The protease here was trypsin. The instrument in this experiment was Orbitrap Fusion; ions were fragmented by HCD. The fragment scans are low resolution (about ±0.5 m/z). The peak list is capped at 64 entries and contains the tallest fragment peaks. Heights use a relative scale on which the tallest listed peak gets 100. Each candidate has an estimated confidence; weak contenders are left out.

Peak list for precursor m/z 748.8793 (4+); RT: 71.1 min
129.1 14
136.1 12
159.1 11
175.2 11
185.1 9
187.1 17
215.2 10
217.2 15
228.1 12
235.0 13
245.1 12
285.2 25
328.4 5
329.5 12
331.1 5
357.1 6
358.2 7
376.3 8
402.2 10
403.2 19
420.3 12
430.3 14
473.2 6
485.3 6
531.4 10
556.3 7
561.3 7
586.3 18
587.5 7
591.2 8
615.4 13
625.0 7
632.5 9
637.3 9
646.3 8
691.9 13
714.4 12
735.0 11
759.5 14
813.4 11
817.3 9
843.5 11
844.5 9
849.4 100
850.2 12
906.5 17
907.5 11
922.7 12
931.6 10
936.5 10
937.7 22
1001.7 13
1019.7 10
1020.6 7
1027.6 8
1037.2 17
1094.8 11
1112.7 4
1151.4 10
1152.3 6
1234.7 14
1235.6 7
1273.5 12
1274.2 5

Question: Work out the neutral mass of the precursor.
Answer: It is 2991.488 Da, since (m/z − 1.00728) × 4 gives that value.

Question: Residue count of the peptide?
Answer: Number of residues: 26.

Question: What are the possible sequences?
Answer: LNGYPFLDAKEEFTHTTLAADVMRPR
Match confidence: 99%

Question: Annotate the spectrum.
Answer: {"y22³⁺": 849.4, "b3": 285.2, "y16²⁺": 937.7, "y18²⁺": 1037.2, "y17²⁺": 1001.7, "y18³⁺": 691.9, "immonium Y": 136.1, "b2": 228.1, "y24³⁺": 922.7, "y22²⁺": 1273.5, "b14²⁺": 813.4, "y19²⁺": 1094.8, "y13²⁺": 735.0, "y1": 175.2, "y20²⁺": 1151.4, "b11²⁺": 625.0, "b23-H2O²⁺": 1274.2, "y10-NH3": 1112.7}

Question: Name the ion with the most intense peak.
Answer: The peak at m/z 849.4 belongs to y22³⁺, i.e. the last 22 residues (PFLDAKEEFTHTTLAADVMRPR), charge 3+.

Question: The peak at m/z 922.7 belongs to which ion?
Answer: m/z 922.7: y24³⁺, the last 24 residues (GYPFLDAKEEFTHTTLAADVMRPR), charge 3+.

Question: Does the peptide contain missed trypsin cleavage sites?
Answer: Yes, 1: after K10.

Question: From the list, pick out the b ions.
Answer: b2, b3, b11 and b14.